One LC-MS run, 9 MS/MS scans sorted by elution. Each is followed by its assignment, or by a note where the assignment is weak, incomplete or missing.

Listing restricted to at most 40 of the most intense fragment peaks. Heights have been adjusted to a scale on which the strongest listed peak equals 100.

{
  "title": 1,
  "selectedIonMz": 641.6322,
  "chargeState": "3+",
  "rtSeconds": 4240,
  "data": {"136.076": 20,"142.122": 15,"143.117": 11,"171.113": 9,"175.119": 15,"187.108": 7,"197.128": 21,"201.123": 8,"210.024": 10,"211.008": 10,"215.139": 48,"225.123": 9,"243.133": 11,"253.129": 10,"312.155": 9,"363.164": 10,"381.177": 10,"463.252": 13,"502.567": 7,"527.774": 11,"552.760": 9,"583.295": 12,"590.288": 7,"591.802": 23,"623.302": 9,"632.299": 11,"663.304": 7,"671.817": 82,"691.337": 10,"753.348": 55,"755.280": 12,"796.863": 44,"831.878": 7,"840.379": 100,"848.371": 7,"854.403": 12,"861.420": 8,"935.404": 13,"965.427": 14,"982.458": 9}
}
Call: ELSSYC[+57.0215]QESVRPSHSR at M+1 [near certain]
Calculated mass: 1920.8748 Da; Backbone bonds with an ion: 9 of 15; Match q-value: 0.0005; Residues whose order the peaks leave open: E1-L2, S9-R11, P12-S15
Marked peaks: y1 175.12 | y5 583.30 | y8^2+ 463.25 | y9^2+ 527.77 | y10^2+ 591.80 | y11^2+ 671.82 | y12^2+ 753.35 | y13^2+ 796.86 | y14^2+ 840.38 | b2 243.13 | y11-NH3^2+ 663.30 | b2-H2O 225.12 | b3-H2O 312.16 | a2 215.14 | internal-SV 187.11 | internal-LS 201.12 | imm(Y) 136.08

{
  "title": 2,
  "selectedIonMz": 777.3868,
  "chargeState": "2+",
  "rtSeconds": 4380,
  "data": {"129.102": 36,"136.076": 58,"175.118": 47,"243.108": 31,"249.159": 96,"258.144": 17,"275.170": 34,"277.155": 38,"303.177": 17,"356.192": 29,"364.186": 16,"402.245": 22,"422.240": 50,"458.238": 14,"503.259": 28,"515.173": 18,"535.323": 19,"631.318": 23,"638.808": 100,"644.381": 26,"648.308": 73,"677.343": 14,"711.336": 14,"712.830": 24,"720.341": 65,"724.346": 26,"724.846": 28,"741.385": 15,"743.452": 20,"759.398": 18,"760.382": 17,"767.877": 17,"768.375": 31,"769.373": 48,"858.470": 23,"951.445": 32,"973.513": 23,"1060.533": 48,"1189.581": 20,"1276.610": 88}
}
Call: IYSESDDVNKVQR at M+1 [near certain]
Calculated mass: 1551.7529 Da; Backbone bonds with an ion: 11 of 12; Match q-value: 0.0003; Residues whose order the peaks leave open: N9-K10
Marked peaks: y1 175.12 | y2 303.18 | y3 402.25 | y5 644.38 | y6 743.45 | y7 858.47 | y8 973.51 | y9 1060.53 | y10 1189.58 | y11 1276.61 | y11^2+ 638.81 | y12^2+ 720.34 | b2 277.16 | b3 364.19 | y12-H2O^2+ 711.34 | a2 249.16 | precursor-H2O^2+ 767.88 | precursor-NH3^2+ 768.38 | imm(Y) 136.08

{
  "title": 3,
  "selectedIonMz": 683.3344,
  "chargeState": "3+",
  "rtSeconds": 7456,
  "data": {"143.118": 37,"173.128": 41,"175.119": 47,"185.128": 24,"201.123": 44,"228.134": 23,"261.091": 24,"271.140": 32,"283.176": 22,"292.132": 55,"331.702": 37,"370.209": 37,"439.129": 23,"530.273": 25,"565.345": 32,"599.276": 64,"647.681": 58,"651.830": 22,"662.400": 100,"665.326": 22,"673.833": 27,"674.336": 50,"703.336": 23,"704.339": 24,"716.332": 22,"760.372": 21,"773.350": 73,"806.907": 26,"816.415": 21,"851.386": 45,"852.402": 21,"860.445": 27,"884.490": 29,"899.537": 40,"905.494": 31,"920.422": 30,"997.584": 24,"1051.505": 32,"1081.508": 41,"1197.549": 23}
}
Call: TDTPLPSTDEQEAPPPVPR at M+1 [toss-up]
Marked peaks: y1 175.12 | y5 565.35 | y5^2+ 283.18 | y6 662.40 | y6^2+ 331.70 | y14^2+ 760.37 | y13-NH3^2+ 703.34

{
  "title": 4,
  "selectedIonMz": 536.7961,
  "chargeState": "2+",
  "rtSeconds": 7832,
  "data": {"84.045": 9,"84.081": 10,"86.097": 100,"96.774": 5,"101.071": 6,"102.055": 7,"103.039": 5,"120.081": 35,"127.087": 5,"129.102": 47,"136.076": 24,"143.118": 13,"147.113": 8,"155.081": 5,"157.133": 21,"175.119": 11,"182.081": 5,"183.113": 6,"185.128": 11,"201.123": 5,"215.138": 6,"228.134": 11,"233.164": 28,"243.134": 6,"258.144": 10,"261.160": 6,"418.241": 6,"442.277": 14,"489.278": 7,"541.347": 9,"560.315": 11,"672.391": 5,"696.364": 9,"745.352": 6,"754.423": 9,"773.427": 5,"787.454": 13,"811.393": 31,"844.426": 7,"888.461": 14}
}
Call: [+57.0215]-VEGLVEELK [long shot]; else AIDAIEAEIK [long shot]
Marked peaks (top candidate): y1 147.11 | y7 787.45 | a1 129.10 | a2 258.14 | imm(E-H2O) 84.05 | imm(K-NH3) 84.08 | imm(L/I) 86.10 | imm(E) 102.06

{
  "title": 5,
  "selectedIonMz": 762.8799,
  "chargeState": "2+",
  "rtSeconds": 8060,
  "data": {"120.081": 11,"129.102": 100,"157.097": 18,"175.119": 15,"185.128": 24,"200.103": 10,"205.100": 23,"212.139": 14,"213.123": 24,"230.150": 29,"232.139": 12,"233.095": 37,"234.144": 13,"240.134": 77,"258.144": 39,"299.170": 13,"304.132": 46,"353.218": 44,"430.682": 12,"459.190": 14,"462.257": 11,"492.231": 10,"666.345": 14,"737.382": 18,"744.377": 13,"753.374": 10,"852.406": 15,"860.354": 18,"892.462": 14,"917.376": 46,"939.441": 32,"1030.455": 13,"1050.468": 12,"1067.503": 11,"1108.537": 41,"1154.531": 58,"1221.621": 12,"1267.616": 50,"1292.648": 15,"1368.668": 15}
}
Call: TMAISESTLVDTEK [very likely]
Calculated mass: 1523.7389 Da; Backbone bonds with an ion: 5 of 13; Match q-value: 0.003; Residues whose order the peaks leave open: T1-M2, S5-E6, S7-V10, D11-K14
Marked peaks: y4 492.23 | y8 892.46 | y10 1108.54 | y11 1221.62 | y12 1292.65 | b2 233.10 | b3 304.13 | y1-H2O 129.10 | y2-H2O 258.14 | a2 205.10

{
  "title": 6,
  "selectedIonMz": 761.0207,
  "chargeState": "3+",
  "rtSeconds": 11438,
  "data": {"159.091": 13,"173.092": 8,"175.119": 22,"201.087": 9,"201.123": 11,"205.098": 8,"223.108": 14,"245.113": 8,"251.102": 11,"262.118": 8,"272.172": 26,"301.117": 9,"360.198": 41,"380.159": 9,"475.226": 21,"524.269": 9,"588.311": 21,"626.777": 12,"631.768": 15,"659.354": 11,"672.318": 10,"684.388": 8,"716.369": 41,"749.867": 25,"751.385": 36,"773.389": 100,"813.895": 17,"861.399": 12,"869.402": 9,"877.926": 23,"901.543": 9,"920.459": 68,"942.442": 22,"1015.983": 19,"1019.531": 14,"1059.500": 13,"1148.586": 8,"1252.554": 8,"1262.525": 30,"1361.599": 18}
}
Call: YSFEQQGVTAEVFGGALDGQR, carrying a sodium ion in place of a proton (+21.982 Da) at an undetermined site [very likely]
Marked peaks: y1 175.12 | y3 360.20 | y4 475.23 | y5 588.31 | y7 716.37 | y8 773.39 | y9 920.46 | y10 1019.53 | y15^2+ 749.87 | y16^2+ 813.90 | y17^2+ 877.93 | y18^2+ 942.44 | y19^2+ 1015.98 | y20^2+ 1059.50 | b2 251.10 | b11 1262.53 | b12 1361.60 | b3-H2O 380.16 | a2 223.11 | internal-TA 173.09 | internal-VT 201.12 | internal-FG 205.10 | internal-FGG 262.12 | internal-DGQ 301.12

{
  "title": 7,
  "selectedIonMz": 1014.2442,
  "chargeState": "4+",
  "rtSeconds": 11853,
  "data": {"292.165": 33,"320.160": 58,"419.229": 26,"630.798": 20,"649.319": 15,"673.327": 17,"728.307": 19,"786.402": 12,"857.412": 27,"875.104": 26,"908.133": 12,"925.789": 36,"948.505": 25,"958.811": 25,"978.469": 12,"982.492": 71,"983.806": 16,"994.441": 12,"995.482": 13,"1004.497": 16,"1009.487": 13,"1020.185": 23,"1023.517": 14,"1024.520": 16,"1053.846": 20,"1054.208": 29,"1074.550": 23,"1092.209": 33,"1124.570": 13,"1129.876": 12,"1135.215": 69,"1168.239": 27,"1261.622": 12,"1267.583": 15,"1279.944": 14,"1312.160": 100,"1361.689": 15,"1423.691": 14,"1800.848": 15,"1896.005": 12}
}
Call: LTGDYVEDTIAVAH[+15.9949]NLREVIDLPQDAANRGEAESEAR [long shot]
Marked peaks: y12^2+ 630.80 | y16^2+ 857.41 | y34^3+ 1261.62 | b6 649.32 | b9 994.44

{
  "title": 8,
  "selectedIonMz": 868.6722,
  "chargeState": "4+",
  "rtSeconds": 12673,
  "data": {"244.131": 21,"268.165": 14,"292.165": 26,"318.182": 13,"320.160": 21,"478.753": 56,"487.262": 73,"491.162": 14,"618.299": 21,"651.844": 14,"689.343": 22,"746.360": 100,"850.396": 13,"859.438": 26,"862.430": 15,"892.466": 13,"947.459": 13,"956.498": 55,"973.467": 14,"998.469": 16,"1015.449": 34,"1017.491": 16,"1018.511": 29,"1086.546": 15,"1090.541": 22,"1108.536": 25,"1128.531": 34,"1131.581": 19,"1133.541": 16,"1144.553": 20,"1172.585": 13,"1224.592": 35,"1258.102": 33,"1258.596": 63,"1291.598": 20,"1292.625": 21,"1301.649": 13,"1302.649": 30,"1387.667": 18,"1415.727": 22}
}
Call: EHQLSSADFIYPLFVHEGTDVEPIGAMPGASR at M+1 [very likely]
Calculated mass: 3469.6613 Da; Backbone bonds with an ion: 9 of 31; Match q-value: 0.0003; Residues whose order the peaks leave open: E1-F9, P12-E22, P28-R32
Marked peaks: y5 487.26 | y5^2+ 244.13 | y6 618.30 | y7 689.34 | y8 746.36 | y9 859.44 | y10 956.50 | y10^2+ 478.75 | y21^2+ 1090.54 | b9 1015.45 | b10 1128.53 | b11 1291.60 | b22^2+ 1258.10 | b17-H2O^2+ 998.47 | internal-PIG 268.17 | b22^2+ isotope 1258.60

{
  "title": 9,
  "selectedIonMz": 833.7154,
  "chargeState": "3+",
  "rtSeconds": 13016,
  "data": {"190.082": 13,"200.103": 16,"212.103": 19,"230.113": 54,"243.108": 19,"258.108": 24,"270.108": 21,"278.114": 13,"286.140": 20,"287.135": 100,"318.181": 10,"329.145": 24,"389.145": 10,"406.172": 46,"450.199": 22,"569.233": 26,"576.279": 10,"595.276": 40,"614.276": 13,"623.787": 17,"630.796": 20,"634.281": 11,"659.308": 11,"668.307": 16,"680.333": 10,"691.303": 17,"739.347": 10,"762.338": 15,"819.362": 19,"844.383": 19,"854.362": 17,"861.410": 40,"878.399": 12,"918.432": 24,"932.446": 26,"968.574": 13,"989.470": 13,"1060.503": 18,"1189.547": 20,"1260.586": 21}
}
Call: LAGNYDQVAQEAVDAVYNQYPNG [very likely]
Calculated mass: 2498.1350 Da; Backbone bonds with an ion: 10 of 22; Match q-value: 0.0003; Residues whose order the peaks leave open: L1-D6, V13-Q19, N22-G23
Marked peaks: y2 190.08 | y3 287.14 | y4 450.20 | b6 634.28 | b7 762.34 | b8 861.41 | b9 932.45 | b10 1060.50 | b11 1189.55 | b12 1260.59 | y3-NH3 270.11 | b8-NH3 844.38 | internal-AGN 243.11 | internal-AVD 286.14 | internal-AQE 329.15 | internal-YNQ 406.17 | internal-YNQY 569.23

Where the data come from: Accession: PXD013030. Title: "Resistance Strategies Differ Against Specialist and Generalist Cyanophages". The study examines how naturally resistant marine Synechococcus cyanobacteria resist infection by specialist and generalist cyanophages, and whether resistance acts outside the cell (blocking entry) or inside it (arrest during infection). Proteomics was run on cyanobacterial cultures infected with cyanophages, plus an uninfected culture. Conditions of this sample: organism: Synechococcus; treatment: cyanophage infection. The proteins were cleaved with trypsin. These are HCD spectra acquired on Q Exactive.